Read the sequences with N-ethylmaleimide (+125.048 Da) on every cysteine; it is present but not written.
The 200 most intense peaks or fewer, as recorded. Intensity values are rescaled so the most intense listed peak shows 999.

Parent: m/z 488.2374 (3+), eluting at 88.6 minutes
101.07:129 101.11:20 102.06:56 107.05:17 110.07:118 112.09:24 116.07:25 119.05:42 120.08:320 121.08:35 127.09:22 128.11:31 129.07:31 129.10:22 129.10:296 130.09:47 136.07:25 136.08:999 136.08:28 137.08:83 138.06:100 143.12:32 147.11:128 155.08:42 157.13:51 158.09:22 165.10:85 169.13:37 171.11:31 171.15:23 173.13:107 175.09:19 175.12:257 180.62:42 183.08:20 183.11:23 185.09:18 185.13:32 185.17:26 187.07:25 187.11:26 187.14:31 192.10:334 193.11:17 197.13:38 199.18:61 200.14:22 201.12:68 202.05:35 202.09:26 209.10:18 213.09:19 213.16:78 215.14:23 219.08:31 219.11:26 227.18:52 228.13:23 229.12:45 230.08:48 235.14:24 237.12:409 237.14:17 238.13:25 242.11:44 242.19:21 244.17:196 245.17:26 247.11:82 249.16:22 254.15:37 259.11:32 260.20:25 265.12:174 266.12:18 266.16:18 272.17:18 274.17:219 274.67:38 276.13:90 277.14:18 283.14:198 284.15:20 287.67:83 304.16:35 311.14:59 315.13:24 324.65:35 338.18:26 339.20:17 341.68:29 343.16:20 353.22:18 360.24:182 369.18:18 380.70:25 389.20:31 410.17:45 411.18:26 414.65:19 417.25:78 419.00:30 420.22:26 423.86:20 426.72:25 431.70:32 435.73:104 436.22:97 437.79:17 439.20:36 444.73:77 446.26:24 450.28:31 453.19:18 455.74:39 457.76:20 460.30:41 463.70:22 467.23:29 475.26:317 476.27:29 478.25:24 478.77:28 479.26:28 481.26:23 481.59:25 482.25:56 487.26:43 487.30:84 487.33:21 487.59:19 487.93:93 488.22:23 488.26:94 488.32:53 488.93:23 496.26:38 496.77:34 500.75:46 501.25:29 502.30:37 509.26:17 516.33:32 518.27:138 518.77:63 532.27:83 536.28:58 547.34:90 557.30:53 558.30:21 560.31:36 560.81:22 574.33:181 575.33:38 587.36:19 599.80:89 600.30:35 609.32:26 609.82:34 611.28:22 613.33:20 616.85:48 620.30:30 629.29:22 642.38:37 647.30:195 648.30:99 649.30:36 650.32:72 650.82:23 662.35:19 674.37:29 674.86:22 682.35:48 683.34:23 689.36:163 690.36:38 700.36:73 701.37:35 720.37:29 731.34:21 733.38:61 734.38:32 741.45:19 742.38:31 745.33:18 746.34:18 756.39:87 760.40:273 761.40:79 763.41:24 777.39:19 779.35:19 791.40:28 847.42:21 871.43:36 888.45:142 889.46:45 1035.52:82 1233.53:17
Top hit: YTYFQADVDGKR [high]
PTMs: none | Elemental formula: C66H95N17O21 | Calculated mass: 1461.6888 Da | Error: +1.0 ppm | Backbone bonds with an ion: 10 of 11 | Source protein: Secretory 24CD, isoform C (Sec24CD, M9PC99) | Position in protein: 823-834 | Taxon: Drosophila melanogaster | Precursor neutral mass: 1461.690 Da | Stretches of unproven order: G10-K11
Peak assignments: 175.12 y1, 360.24 y3, 180.62 y3^2, 475.26 y4, 574.33 y5, 287.67 y5^2, 689.36 y6, 760.40 y7, 380.70 y7^2, 888.45 y8, 444.73 y8^2, 1035.52 y9, 518.27 y9^2, 599.80 y10^2, 650.32 y11^2, 265.12 b2, 158.09 y1-17, 557.30 y5-17, 742.38 y7-18, 871.43 y8-17, 435.73 y8-18^2, 436.22 y8-17^2, 509.26 y9-18^2, 247.11 b2-18, 410.17 b3-18, 237.12 a2, 187.07 internal-AD, 276.13 internal-FQ, 283.14 internal-YF-28, 311.14 internal-YF, 315.13 internal-QAD, 439.20 internal-YFQ, 101.07 immonium Q, 101.11 immonium K, 112.09 immonium R-17, 120.08 immonium F, 136.08 immonium Y, 121.08 immonium F M+1, 137.08 immonium Y M+1, 238.13 a2 M+1, 266.12 b2 M+1, 277.14 internal-FQ M+1, 284.15 internal-YF-28 M+1, 411.18 b3-18 M+1, 476.27 y4 M+1, 518.77 y9^2 M+1, 558.30 y5-17 M+1, 600.30 y10^2 M+1, 650.82 y11^2 M+1, 690.36 y6 M+1, 761.40 y7 M+1, 889.46 y8 M+1

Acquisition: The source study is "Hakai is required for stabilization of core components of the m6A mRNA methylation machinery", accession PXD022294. This one is from Drosophila melanogaster. Proteins were digested with trypsin. The mass spectrometer used was Q Exactive Plus, with HCD as the fragmentation method.